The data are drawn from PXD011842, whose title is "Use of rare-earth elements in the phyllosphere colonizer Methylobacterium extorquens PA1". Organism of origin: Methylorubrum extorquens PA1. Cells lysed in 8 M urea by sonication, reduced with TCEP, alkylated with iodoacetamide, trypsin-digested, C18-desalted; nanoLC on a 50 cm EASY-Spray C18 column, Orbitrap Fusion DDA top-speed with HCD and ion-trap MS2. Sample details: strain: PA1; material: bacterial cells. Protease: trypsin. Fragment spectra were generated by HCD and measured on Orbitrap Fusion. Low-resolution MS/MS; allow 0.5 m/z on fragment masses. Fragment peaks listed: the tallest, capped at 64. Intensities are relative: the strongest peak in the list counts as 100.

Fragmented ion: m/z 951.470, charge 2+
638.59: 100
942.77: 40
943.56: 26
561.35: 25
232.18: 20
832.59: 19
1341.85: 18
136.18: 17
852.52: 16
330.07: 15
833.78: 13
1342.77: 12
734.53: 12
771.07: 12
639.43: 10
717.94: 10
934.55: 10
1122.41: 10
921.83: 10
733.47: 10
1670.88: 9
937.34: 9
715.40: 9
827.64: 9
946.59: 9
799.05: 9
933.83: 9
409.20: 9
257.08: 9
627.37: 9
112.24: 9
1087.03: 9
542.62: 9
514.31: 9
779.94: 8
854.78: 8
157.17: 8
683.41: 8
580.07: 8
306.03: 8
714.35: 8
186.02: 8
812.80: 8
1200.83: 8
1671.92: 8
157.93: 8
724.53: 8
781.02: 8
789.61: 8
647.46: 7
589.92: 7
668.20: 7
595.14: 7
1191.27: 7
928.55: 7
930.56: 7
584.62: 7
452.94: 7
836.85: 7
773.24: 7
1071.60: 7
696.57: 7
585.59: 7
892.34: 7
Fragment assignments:
y12^2: 638.59
precursor-18^2: 942.77
y5: 561.35
y2: 232.18
y7: 832.59
b14: 1341.85
y7 isotope: 833.78
b14 isotope: 1342.77
b17: 1670.88
b3: 257.08
b7: 627.37
y1-18: 157.17
b17 isotope: 1671.92
y14^2: 724.53
y8-17: 930.56
Best candidate: AQGVVGDALGSDRDSLEGR
How sure: very likely
Lower-ranked matches: n/a
Elemental formula: C76H128N26O31; Monoisotopic mass: 1900.9239 Da; Intensity explained: 40%; Cleavages seen: 6 of 18; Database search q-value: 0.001; Precursor neutral mass: 1900.925 Da